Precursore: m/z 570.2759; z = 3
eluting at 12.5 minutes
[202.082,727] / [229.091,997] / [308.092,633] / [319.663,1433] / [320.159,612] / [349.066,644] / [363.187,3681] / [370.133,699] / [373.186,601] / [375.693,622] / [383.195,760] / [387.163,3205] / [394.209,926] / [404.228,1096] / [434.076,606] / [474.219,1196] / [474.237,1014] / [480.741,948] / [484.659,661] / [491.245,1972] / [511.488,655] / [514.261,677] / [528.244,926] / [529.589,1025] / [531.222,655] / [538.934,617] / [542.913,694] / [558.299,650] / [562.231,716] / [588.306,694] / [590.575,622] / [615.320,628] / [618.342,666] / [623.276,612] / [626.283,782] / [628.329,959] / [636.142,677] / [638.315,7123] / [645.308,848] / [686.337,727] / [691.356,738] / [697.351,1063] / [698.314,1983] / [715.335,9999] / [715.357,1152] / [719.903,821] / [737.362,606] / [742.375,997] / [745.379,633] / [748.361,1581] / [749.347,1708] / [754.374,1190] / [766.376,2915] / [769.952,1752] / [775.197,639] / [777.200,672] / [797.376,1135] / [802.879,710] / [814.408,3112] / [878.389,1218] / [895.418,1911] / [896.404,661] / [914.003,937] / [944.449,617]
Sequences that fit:
* SNNAKEAVEQFQKTD 99%
Modified residues: none
Error: -0.3 ppm
Explained intensity: 63%
Species: Mus musculus
Residues whose order the peaks leave open: S1-N2, K5-A7, K13-D15
Ion assignments:
202.082,b2
229.091,int(NN)
319.663,y5^2
363.187,y3
370.133,b4-NH3
387.163,b4
404.228,int(FQK)
474.219,y4-NH3
491.245,y4
626.283,b6-H2O
638.315,y5
697.351,y12^2
698.314,b7-NH3
715.335,b7
745.379,y13-H2O^2
748.361,y6-H2O
749.347,y6-NH3
754.374,y13^2
766.376,y6
797.376,b8-NH3
802.879,y14-NH3^2
814.408,b8
878.389,y7-NH3
895.418,y7

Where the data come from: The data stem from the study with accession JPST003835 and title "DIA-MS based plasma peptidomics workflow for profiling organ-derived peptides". Sample origin: Mus musculus. Sample details: material: kidney; extract: endogenous peptide extract. Sample preparation did not include digestion with a protease. Recorded on timsTOF HT.